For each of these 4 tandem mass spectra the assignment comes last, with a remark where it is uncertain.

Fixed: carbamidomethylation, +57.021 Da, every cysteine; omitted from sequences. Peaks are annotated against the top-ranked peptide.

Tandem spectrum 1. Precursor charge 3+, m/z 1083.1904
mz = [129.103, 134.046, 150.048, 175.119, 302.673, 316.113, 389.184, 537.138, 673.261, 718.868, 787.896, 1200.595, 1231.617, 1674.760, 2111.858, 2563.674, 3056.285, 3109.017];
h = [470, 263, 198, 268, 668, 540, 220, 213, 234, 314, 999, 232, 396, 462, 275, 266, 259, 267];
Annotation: 175.119: y1; 787.896: y14²⁺; 1231.617: y23²⁺; 316.113: b3; 673.261: b6
Top candidate: ADEVEELGGKLASQMDPSGRDDISILAM(ox)QR (prob. 0.60)

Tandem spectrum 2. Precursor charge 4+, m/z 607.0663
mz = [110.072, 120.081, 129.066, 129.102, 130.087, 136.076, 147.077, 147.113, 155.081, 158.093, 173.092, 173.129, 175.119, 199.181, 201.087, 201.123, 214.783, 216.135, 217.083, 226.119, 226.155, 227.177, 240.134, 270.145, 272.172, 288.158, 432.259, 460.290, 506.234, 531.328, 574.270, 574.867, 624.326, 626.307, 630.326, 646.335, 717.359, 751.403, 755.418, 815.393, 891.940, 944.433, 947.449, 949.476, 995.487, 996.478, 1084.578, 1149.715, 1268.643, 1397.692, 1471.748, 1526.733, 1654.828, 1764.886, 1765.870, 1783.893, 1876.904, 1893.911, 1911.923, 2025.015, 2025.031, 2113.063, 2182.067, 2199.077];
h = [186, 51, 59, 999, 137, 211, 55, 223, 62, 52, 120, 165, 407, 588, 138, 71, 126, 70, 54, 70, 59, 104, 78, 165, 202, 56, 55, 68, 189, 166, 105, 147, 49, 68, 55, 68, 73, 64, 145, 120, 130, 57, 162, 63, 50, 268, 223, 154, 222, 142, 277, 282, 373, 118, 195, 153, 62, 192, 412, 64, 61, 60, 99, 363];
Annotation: 175.119: y1; 460.290: y4; 531.328: y5; 755.418: y7; 1268.643: y12; 1397.692: y13; 1526.733: y14; 1654.828: y15; 891.940: y16²⁺; 1911.923: y17; 2025.015: y18; 2199.077: y20; 227.177: b2; 158.093: y1-NH3; 1764.886: y16-H2O; 1765.870: y16-NH3; 1893.911: y17-H2O; 2182.067: y20-NH3; 1876.904: b17-H2O; 199.181: a2; 155.081: internal-AT-H2O; 173.092: internal-AT; 173.129: internal-IS-CO; 201.123: internal-IS; 217.083: internal-ES; 270.145: internal-ISS-H2O; 288.158: internal-ISS; 110.072: Imm-H
Top candidate: IISSIEQKEEGRGNESHAATIR (prob. 0.99)

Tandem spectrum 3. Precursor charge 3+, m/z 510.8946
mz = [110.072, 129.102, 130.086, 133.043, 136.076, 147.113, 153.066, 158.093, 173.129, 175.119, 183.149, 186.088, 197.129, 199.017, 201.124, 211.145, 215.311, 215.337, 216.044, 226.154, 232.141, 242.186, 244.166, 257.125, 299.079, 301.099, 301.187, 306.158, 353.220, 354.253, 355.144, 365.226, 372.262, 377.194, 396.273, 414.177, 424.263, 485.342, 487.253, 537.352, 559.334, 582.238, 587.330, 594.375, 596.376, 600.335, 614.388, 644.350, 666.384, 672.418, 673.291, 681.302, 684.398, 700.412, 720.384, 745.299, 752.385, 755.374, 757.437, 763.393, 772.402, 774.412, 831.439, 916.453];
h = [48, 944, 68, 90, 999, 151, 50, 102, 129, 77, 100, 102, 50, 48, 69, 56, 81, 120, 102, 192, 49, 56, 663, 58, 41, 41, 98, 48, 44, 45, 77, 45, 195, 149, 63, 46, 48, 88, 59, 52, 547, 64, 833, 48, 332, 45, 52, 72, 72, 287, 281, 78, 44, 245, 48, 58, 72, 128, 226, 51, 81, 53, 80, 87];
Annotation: 175.119: y1; 306.158: y2; 582.238: y4; 745.299: y5; 673.291: b6; 158.093: y1-NH3; 681.302: y5-CH4SO; 136.076: Imm-Y
Top candidate: TREGNDLYM(ox)EMR (prob. 0.80); or TREGNDLYMEM(ox)R (prob. 0.10)
These differ only in where the modification sits.

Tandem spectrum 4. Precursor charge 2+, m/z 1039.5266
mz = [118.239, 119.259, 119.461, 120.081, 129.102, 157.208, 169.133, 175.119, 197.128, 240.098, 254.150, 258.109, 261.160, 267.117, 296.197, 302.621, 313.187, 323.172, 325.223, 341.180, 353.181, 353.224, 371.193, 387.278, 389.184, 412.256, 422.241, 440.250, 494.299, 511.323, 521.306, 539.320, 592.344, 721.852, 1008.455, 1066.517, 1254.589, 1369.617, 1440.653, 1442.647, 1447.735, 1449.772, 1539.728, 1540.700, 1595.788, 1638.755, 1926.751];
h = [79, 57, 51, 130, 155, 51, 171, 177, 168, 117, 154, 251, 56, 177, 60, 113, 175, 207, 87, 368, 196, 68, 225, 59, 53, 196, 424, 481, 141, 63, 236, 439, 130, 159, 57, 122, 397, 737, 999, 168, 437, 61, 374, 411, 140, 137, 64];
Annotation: 175.119: y1; 1066.517: y10; 1254.589: y12; 1369.617: y13; 1440.653: y14; 1539.728: y15; 341.180: b4; 440.250: b5; 539.320: b6; 323.172: b4-H2O; 422.241: b5-H2O; 521.306: b6-H2O; 313.187: a4; 412.256: a5; 511.323: a6; 169.133: internal-PV-CO; 197.128: internal-PV; 254.150: internal-GPV; 296.197: internal-PVV
Top candidate: VSGPVVVADGMGGAAMYELVR (prob. 0.90)

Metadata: Species sampled: Brachypodium distachyon. The study looks for proteins that interact with the Brachypodium distachyon Regulator of Stress and Flowering protein (BdRFS) in healthy leaf tissue. An N-terminally His-SUMO-tagged BdRFS, truncated by its first 45 residues to make it soluble, was used as bait for co-immunoprecipitation, and the eluted proteins were identified by LC-MS/MS. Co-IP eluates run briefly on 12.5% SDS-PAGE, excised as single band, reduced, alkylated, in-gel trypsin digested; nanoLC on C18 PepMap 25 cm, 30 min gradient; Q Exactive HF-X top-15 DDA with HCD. For digestion, trypsin was used. Charge deconvolution was applied to those fragments whose charge was readable.